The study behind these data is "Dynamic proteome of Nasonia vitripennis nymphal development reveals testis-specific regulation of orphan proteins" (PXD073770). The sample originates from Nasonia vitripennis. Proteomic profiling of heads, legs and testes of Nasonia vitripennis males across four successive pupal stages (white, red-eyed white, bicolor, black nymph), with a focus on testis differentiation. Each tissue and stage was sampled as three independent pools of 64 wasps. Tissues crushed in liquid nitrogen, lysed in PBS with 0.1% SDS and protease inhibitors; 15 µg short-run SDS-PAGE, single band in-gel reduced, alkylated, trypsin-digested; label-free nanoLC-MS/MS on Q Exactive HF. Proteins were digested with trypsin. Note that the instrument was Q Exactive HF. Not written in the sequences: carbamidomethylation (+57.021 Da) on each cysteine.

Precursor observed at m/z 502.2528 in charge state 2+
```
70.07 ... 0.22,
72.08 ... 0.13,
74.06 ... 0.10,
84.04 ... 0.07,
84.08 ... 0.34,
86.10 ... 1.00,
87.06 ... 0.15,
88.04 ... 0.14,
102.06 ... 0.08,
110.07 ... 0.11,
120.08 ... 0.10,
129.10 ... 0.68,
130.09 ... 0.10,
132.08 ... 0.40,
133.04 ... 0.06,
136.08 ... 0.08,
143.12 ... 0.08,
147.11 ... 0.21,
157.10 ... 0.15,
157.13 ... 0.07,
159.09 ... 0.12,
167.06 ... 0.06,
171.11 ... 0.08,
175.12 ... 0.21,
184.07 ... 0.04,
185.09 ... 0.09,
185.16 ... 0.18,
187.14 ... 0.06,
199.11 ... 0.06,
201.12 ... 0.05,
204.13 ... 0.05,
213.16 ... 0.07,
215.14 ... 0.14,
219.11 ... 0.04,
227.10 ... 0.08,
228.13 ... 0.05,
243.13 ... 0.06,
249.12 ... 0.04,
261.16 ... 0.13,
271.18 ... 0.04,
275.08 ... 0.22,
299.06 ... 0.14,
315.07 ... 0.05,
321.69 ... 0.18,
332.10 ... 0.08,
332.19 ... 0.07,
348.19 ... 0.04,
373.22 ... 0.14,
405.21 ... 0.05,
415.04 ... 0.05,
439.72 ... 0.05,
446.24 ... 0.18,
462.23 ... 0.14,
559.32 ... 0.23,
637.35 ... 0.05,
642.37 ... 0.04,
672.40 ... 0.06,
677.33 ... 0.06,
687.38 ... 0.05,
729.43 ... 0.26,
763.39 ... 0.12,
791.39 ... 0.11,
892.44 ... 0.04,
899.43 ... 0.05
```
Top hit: NCGIINANK
Assignment confidence: very high
Modifications: only the fixed ones
Formula: C40H70N14O14S
Calculated mass: 1002.4917 Da
Error: -0.6 ppm
Share of listed intensity explained: 45%
Cleavages seen: 7 of 8
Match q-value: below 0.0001
Protein: CLIP domain-containing serine protease (100115458, A0A7M6UD29)
Location: 115-123
Organism: Nasonia vitripennis
Measured neutral mass: 1002.491 Da
Residues the ladder does not order: N1-C2
Fragment annotation:
```
70.07 ... 0.22 [none],
72.08 ... 0.13 [none],
74.06 ... 0.10 [none],
84.04 ... 0.07 [none],
84.08 ... 0.34 [K-NH3 immonium],
86.10 ... 1.00 [L/I immonium],
87.06 ... 0.15 [a1+],
88.04 ... 0.14 [none],
102.06 ... 0.08 [none],
110.07 ... 0.11 [none],
120.08 ... 0.10 [none],
129.10 ... 0.68 [y1-H2O+],
130.09 ... 0.10 [y1-NH3+],
132.08 ... 0.40 [none],
133.04 ... 0.06 [C(cam) immonium],
136.08 ... 0.08 [none],
143.12 ... 0.08 [none],
147.11 ... 0.21 [y1+],
157.10 ... 0.15 [none],
157.13 ... 0.07 [none],
159.09 ... 0.12 [none],
167.06 ... 0.06 [none],
171.11 ... 0.08 [none],
175.12 ... 0.21 [none],
184.07 ... 0.04 [none],
185.09 ... 0.09 [none],
185.16 ... 0.18 [none],
187.14 ... 0.06 [none],
199.11 ... 0.06 [none],
201.12 ... 0.05 [none],
204.13 ... 0.05 [none],
213.16 ... 0.07 [none],
215.14 ... 0.14 [none],
219.11 ... 0.04 [none],
227.10 ... 0.08 [none],
228.13 ... 0.05 [none],
243.13 ... 0.06 [none],
249.12 ... 0.04 [none],
261.16 ... 0.13 [y2+],
271.18 ... 0.04 [none],
275.08 ... 0.22 [b2+],
299.06 ... 0.14 [none],
315.07 ... 0.05 [b3-NH3+],
321.69 ... 0.18 [none],
332.10 ... 0.08 [b3+],
332.19 ... 0.07 [y3+],
348.19 ... 0.04 [none],
373.22 ... 0.14 [none],
405.21 ... 0.05 [none],
415.04 ... 0.05 [none],
439.72 ... 0.05 [none],
446.24 ... 0.18 [y4+],
462.23 ... 0.14 [none],
559.32 ... 0.23 [y5+],
637.35 ... 0.05 [none],
642.37 ... 0.04 [none],
672.40 ... 0.06 [y6+],
677.33 ... 0.06 [none],
687.38 ... 0.05 [none],
729.43 ... 0.26 [y7+],
763.39 ... 0.12 [none],
791.39 ... 0.11 [none],
892.44 ... 0.04 [none],
899.43 ... 0.05 [none]
```